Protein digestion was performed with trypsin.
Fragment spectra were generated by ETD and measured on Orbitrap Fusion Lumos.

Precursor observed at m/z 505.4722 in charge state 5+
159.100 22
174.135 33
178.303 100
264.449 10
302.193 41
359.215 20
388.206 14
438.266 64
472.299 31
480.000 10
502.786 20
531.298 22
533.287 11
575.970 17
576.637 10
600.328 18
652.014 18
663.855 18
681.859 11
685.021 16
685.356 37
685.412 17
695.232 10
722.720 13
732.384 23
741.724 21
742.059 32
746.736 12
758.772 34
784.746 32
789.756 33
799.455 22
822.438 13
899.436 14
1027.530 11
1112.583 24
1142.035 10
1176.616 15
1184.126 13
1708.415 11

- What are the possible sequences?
  RQGIKKM[+15.9949]EGHYVHAGNIIATQR, very strong

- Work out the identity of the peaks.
  c7²⁺ = 438.27; c2 = 302.19; z18³⁺+i = 685.36; c1 = 174.14; z20³⁺+i = 742.06; c4 = 472.30; z13²⁺ = 732.38; z1 = 159.10; z7 = 799.46; c9²⁺ = 531.30; z20³⁺ = 741.72; c8²⁺ = 502.79; c3 = 359.22; z12²⁺ = 663.86; z6 = 685.41; c15³⁺ = 575.97; z18³⁺ = 685.02; z3 = 388.21; z19³⁺ = 722.72; c20³⁺ = 746.74; c13³⁺ = 533.29

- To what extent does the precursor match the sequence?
  A theoretical m/z of 505.4730 puts the error at -1.7 ppm.

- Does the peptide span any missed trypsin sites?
  3, after R1, K5 and K6.

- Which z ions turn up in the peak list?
  z1, z3, z6, z7, z12, z13, z18, z19 and z20.

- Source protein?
  Large ribosomal subunit protein bL27m (MRPL27, Q9P0M9), residues 50 to 71.